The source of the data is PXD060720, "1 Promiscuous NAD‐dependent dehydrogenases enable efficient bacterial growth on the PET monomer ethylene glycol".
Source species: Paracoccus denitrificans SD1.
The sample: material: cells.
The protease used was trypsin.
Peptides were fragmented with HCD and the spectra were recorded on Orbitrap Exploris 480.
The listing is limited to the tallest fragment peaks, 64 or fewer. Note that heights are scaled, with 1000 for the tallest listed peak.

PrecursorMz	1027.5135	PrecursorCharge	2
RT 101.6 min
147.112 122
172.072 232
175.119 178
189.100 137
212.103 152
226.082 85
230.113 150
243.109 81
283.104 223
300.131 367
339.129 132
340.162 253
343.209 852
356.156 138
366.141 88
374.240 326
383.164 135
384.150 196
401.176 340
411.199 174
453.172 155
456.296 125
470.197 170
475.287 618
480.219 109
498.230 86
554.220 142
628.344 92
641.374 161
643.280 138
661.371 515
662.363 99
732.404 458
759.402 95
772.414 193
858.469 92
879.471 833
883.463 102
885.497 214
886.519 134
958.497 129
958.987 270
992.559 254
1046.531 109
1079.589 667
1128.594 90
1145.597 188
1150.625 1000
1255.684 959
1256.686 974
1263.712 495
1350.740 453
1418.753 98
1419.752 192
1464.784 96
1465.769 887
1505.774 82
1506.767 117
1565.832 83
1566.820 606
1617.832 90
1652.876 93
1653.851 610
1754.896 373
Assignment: GNQTSTN[Deamidated]SIASIFAWTGGLK
Chance of being right: 99%
Alternatives: n/a
Mods: deamidation on N7
Mass error: +0.4 ppm
Cleavages seen: 16 of 19
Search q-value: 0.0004
Protein match: Isocitrate dehydrogenase [NADP] (Pden_2961, A1B6A1)
Precursor neutral mass: 2053.012 Da
Order taken from the database: G1-N2, G17-L19
Identified fragments:
y1	147.112
b2	172.072
QT-H2O internal	212.103
QT internal	230.113
NQ internal	243.109
b3-NH3	283.104
b3	300.131
y4	374.240
b4-H2O	383.164
b4-NH3	384.150
b4	401.176
b5-H2O	470.197
y5	475.287
y6	661.371
y7	732.404
y8	879.471
y9	992.559
y10	1079.589
y11	1150.625
y12	1263.712
y13	1350.740
y14	1465.769
y15	1566.820
y16	1653.851
y17	1754.896